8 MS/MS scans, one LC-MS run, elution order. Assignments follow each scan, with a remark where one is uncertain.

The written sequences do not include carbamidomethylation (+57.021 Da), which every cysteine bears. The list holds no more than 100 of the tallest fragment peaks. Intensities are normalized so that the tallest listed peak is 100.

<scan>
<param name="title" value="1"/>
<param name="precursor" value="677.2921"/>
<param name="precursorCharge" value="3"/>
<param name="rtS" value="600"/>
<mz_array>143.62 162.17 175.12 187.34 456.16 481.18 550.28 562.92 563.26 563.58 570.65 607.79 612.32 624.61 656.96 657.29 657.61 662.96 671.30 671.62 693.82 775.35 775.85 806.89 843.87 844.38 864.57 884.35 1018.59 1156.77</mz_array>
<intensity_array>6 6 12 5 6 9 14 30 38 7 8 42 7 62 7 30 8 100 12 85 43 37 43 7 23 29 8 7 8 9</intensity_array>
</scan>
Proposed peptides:
1. (carb)-DGQHYGDDRHGHGGPPER | 90%
Mods: carbamylation on the N-terminus | Intensity explained: 69% | Bonds covered: 8 of 17
Fragment matches: 175.12 y1+ +R, 612.32 y6+, 550.28 y10++, 607.79 y11++ +D, 693.82 y13++ +GD, 775.35 y14++ +Y, 843.87 y15++ +H, 562.92 y15+++, 624.61 y17+++ +GQ, 481.18 b4+, 671.30 parent-H2O+++, 671.62 parent-NH3+++, 563.26 y15+++ isotope, 775.85 y14++ isotope, 844.38 y15++ isotope

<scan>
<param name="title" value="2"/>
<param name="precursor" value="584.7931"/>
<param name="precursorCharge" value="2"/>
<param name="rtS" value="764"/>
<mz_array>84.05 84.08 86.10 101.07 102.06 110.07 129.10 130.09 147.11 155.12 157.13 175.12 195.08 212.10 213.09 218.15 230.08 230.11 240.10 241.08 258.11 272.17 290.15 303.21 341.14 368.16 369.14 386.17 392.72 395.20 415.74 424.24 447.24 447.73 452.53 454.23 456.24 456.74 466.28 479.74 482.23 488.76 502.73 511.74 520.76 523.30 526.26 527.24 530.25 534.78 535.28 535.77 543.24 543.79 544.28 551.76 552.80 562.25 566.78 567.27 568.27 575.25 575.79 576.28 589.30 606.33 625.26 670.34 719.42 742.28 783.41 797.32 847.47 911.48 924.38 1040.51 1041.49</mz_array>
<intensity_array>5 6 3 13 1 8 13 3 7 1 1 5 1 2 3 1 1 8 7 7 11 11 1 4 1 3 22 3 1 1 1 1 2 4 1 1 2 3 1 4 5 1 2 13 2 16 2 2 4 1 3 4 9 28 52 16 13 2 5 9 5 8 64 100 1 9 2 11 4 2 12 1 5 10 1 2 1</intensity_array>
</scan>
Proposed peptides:
1. QEQLM(ox)GYRK | 99%
Mods: oxidation on M5 | Intensity explained: 63% | Bonds covered: 8 of 8
Fragment matches: 147.11 y1+ +K, 303.21 y2+ +R, 466.28 y3+ +Y, 523.30 y4+ +G, 670.34 y5+ +M(ox), 783.41 y6+ +L, 911.48 y7+ +Q, 456.24 y7++, 1040.51 y8+ +E, 520.76 y8++, 258.11 b2+ +QE, 386.17 b3+ +Q, 511.74 b8++, 129.10 y1-H2O+, 130.09 y1-NH3+, 606.33 y5-CH4SO+, 719.42 y6-CH4SO+, 847.47 y7-CH4SO+, 424.24 y7-CH4SO++, 447.73 y7-NH3++, 488.76 y8-CH4SO++, 240.10 b2-H2O+, 241.08 b2-NH3+, 368.16 b3-H2O+, 369.14 b3-NH3+, 482.23 b4-NH3+, 502.73 b8-H2O++, 101.07 a1+, 230.11 a2+, 575.79 parent-H2O++, 576.28 parent-NH3++, 84.05 imm(E-H2O), 84.08 imm(K-NH3), 86.10 imm(L/I), 102.06 imm(E)

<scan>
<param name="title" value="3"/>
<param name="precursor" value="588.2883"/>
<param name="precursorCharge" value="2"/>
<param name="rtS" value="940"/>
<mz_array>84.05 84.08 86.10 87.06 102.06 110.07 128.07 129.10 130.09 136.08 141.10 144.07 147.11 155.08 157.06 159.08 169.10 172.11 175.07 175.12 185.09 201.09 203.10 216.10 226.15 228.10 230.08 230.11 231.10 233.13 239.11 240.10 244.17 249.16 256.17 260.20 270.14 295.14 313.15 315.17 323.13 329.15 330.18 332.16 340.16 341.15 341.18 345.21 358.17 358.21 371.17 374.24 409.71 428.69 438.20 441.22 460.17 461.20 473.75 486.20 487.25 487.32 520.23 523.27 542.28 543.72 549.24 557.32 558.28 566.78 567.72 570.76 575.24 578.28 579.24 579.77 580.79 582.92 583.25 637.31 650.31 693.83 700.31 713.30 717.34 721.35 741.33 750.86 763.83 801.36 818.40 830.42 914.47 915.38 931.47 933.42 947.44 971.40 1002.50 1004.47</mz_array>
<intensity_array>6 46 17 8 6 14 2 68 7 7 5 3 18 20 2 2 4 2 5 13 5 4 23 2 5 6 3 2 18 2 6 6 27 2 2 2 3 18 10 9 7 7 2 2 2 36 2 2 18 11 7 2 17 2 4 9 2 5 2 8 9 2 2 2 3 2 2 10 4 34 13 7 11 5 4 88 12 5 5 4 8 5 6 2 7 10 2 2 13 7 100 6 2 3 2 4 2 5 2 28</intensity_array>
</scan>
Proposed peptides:
1. (carb)-KGEPAYENPK | 99%
Mods: carbamylation on the N-terminus | Intensity explained: 57% | Bonds covered: 9 of 9
Fragment matches: 147.11 y1+ +K, 244.17 y2+ +P, 358.21 y3+ +N, 487.25 y4+ +E, 650.31 y5+ +Y, 721.35 y6+ +A, 818.40 y7+ +P, 409.71 y7++, 947.44 y8+ +E, 1004.47 y9+ +G, 172.11 b1+ +(carb)-K, 358.17 b3+ +GE, 129.10 y1-H2O+, 130.09 y1-NH3+, 226.15 y2-H2O+, 341.18 y3-NH3+, 340.16 b3-H2O+, 341.15 b3-NH3+, 438.20 b4-NH3+, 915.38 b8-NH3+, 330.18 a3+, 579.77 parent-NH3++, 141.10 internal PA-CO, 169.10 internal PA, 332.16 internal PAY, 461.20 internal EPAY, 575.24 internal PAYEN, 84.05 imm(E-H2O), 84.08 imm(K-NH3), 87.06 imm(N), 102.06 imm(E), 136.08 imm(Y)

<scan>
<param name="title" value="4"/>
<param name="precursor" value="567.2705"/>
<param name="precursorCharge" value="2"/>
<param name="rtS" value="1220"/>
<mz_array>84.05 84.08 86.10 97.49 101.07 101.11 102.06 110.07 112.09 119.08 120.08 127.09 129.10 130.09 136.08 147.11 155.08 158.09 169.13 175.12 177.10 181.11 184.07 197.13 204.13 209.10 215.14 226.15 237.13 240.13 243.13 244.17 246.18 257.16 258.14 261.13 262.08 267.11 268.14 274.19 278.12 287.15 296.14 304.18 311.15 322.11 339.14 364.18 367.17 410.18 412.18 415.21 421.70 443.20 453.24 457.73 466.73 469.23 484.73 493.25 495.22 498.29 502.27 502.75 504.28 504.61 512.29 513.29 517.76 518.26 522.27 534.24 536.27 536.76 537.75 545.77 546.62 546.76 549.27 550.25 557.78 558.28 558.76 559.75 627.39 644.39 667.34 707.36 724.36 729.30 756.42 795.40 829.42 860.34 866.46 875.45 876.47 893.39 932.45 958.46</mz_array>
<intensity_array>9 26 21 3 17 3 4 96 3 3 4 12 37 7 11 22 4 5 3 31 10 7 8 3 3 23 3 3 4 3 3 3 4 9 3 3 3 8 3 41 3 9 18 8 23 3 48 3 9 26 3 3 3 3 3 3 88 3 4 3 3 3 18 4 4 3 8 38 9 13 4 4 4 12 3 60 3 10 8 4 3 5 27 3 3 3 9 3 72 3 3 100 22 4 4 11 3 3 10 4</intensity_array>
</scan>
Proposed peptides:
1. (carb)-SAHAGTYEVR | 99%
Mods: carbamylation on the N-terminus | Intensity explained: 52% | Bonds covered: 6 of 9
Fragment matches: 175.12 y1+ +R, 274.19 y2+ +V, 667.34 y5+ +TYE, 724.36 y6+ +G, 795.40 y7+ +A, 932.45 y8+ +H, 466.73 y8++, 339.14 b3+ +(carb)-SAH, 410.18 b4+ +A, 860.34 b8+, 158.09 y1-NH3+, 257.16 y2-NH3+, 549.27 y4-NH3+, 457.73 y8-H2O++, 493.25 y9-H2O++, 184.07 b2-H2O+, 311.15 a3+, 181.11 internal AH-CO, 209.10 internal AH, 367.17 internal HAGT, 84.05 imm(E-H2O), 102.06 imm(E), 110.07 imm(H), 112.09 imm(R-NH3), 136.08 imm(Y)

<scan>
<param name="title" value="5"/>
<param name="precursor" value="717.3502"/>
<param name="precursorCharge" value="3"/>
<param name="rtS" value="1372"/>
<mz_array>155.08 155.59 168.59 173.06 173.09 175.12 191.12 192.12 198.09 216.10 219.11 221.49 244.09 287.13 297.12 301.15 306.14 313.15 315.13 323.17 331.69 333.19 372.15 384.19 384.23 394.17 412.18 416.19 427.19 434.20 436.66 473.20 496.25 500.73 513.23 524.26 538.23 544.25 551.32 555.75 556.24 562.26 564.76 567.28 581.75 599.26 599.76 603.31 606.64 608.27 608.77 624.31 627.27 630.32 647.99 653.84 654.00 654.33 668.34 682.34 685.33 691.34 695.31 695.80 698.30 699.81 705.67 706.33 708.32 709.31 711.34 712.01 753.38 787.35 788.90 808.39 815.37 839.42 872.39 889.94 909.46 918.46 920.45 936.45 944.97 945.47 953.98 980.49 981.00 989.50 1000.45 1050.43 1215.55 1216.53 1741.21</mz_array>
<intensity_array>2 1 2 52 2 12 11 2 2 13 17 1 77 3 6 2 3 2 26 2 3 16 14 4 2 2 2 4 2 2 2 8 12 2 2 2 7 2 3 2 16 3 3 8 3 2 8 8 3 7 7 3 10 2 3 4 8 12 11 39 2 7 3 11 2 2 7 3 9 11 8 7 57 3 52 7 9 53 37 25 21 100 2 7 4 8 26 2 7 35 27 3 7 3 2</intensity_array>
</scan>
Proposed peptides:
1. (carb)-EAAGTTAAAGTGGATEQPPRHR | 99%
Mods: carbamylation on the N-terminus | Intensity explained: 65% | Bonds covered: 12 of 21
Fragment matches: 175.12 y1+ +R, 331.69 y5++, 603.31 y11++, 653.84 y12++ +T, 682.34 y13++ +G, 753.38 y15++ +AA, 788.90 y16++ +A, 839.42 y17++ +T, 889.94 y18++ +T, 918.46 y19++ +G, 953.98 y20++ +A, 989.50 y21++ +A, 173.06 b1+ +(carb)-E, 244.09 b2+ +A, 315.13 b3+ +A, 372.15 b4+ +G, 473.20 b5+ +T, 909.46 y19-H2O++, 944.97 y20-H2O++, 945.47 y20-NH3++, 980.49 y21-H2O++, 297.12 b3-H2O+, 556.24 b6-H2O+, 627.27 b7-H2O+, 216.10 a2+, 287.13 a3+, 711.34 parent-H2O+++, 155.08 internal TA-H2O, 173.09 internal TA, 301.15 internal AAGT, 323.17 internal QPP

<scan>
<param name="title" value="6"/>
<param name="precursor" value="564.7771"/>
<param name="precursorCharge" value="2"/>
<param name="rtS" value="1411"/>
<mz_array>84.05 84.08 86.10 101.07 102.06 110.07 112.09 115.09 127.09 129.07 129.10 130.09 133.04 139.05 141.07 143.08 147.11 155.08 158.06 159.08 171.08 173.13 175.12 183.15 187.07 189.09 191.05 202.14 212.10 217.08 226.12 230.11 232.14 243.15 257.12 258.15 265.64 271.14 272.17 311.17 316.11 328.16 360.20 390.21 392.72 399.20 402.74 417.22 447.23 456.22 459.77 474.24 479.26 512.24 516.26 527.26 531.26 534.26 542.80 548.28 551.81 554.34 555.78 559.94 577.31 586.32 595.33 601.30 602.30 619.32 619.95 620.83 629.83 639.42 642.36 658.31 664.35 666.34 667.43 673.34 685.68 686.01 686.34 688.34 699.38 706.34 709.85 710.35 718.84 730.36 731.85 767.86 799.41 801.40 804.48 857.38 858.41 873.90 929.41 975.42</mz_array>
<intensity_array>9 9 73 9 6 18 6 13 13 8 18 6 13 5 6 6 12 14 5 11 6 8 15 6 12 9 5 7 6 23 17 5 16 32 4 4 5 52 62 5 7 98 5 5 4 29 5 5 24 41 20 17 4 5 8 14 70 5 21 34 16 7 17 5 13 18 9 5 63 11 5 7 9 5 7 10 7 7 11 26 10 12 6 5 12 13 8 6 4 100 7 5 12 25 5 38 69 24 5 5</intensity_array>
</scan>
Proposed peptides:
1. (carb)-GGLGAGAAGGGGAGR | 99%
Mods: carbamylation on the N-terminus | Intensity explained: 51% | Bonds covered: 12 of 14
Fragment matches: 175.12 y1+ +R, 232.14 y2+ +G, 360.20 y4+ +GA, 417.22 y5+ +G, 474.24 y6+ +G, 531.26 y7+ +G, 602.30 y8+ +A, 673.34 y9+ +A, 730.36 y10+ +G, 801.40 y11+ +A, 858.41 y12+ +G, 158.06 b2+ +(carb)-GG, 271.14 b3+ +L, 328.16 b4+ +G, 399.20 b5+ +A, 456.22 b6+ +G, 527.26 b7+ +A, 243.15 a3+, 555.78 parent-H2O++, 101.07 internal GA-CO, 115.09 internal AA-CO, 129.07 internal GA, 143.08 internal AA, 257.12 internal GAGA, 86.10 imm(L/I), 112.09 imm(R-NH3)

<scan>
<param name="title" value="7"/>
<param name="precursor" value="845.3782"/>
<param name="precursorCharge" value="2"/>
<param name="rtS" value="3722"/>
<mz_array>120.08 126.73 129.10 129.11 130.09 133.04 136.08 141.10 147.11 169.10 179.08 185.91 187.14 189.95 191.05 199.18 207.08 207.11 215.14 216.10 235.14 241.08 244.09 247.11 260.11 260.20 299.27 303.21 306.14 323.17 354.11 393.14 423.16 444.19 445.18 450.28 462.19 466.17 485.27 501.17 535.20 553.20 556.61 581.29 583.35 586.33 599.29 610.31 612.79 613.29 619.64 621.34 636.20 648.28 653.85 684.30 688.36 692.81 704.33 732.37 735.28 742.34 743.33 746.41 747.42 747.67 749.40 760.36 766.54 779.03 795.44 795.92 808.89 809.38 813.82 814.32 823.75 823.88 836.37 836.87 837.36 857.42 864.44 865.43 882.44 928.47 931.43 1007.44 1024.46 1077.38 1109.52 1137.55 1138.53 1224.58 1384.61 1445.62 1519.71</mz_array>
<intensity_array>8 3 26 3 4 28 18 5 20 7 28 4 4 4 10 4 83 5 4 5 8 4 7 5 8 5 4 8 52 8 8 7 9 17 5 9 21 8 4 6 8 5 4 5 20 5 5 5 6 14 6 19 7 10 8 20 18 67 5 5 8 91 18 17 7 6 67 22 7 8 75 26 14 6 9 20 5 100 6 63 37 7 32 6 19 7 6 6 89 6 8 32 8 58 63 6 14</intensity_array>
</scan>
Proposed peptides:
1. (carb)-YVCSICDQGNFRK | 99%
Mods: carbamylation on the N-terminus | Intensity explained: 54% | Bonds covered: 10 of 12
Fragment matches: 147.11 y1+ +K, 303.21 y2+ +R, 450.28 y3+ +F, 621.34 y5+ +GN, 749.40 y6+ +Q, 1024.46 y8+ +CD, 1137.55 y9+ +I, 1224.58 y10+ +S, 612.79 y10++, 1384.61 y11+ +C, 692.81 y11++, 742.34 y12++ +V, 207.08 b1+ +(carb)-Y, 306.14 b2+ +V, 466.17 b3+ +C, 553.20 b4+ +S, 129.10 y1-H2O+, 130.09 y1-NH3+, 732.37 y6-NH3+, 1007.44 y8-NH3+, 684.30 y11-NH3++, 535.20 b4-H2O+, 648.28 b5-H2O+, 179.08 a1+, 836.37 parent-H2O++, 836.87 parent-NH3++, 216.10 internal DQ-CO, 244.09 internal DQ, 260.11 internal VC, 120.08 imm(F), 133.04 imm(C(cam)), 136.08 imm(Y)

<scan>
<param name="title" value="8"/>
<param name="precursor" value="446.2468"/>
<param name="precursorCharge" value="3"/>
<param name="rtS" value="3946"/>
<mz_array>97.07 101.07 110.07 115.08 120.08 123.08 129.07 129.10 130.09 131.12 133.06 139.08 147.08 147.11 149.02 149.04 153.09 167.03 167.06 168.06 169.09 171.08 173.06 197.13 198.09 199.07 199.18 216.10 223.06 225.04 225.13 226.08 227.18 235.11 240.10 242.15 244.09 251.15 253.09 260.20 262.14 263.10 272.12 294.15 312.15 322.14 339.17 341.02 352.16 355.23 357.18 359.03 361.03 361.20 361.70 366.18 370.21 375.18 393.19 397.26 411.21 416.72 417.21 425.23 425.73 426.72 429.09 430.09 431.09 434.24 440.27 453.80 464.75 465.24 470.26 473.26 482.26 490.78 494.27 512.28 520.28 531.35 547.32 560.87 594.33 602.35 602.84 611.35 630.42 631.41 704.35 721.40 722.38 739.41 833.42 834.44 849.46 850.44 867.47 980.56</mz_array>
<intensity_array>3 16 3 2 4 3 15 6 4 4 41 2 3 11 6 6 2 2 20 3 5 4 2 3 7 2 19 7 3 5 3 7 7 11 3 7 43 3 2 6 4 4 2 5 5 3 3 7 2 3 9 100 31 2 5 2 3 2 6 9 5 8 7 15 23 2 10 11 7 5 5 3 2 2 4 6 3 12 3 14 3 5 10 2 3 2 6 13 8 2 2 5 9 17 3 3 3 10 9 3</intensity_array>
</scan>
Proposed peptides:
1. N(deam)QLLQQVDHLK | 75%
2. NQ(deam)LLQQVDHLK | 25%
Fragment matches for the leading candidate: 147.11 y1+ +K, 260.20 y2+ +L, 397.26 y3+ +H, 512.28 y4+ +D, 611.35 y5+ +V, 739.41 y6+ +Q, 370.21 y6++, 867.47 y7+ +Q, 434.24 y7++, 980.56 y8+ +L, 490.78 y8++, 547.32 y9++ +L, 244.09 b2+ +N(deam)Q, 357.18 b3+ +L, 470.26 b4+ +L, 129.10 y1-H2O+, 130.09 y1-NH3+, 494.27 y4-H2O+, 594.33 y5-NH3+, 721.40 y6-H2O+, 722.38 y6-NH3+, 361.20 y6-H2O++, 361.70 y6-NH3++, 849.46 y7-H2O+, 850.44 y7-NH3+, 425.23 y7-H2O++, 425.73 y7-NH3++, 482.26 y8-NH3++, 602.35 y10-H2O++, 602.84 y10-NH3++, 226.08 b2-H2O+, 339.17 b3-H2O+, 216.10 a2+, 352.16 internal VDH, 355.23 internal QLL, 366.18 internal DHL, 465.24 internal VDHL, 101.07 imm(Q), 110.07 imm(H)

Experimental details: Species sampled: Homo sapiens. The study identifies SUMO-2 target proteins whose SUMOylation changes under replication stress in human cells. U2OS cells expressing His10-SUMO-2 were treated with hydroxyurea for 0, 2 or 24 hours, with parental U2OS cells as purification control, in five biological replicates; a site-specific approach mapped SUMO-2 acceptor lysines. Peptides were produced with trypsin as the protease. Fragmentation technique: HCD.